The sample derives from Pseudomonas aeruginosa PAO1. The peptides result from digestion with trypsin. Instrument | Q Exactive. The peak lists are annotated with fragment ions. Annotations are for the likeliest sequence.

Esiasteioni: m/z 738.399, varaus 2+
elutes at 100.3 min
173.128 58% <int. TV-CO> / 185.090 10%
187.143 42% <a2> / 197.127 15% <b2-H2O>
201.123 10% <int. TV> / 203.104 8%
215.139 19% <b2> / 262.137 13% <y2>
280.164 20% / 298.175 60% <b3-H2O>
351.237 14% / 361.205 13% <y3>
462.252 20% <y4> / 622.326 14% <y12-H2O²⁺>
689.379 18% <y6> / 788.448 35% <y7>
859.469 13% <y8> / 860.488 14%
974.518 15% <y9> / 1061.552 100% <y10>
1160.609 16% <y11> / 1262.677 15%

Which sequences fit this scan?
LTTVSDAVQVTVDK - secure

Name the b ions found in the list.
b2.

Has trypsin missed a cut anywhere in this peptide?
No, none.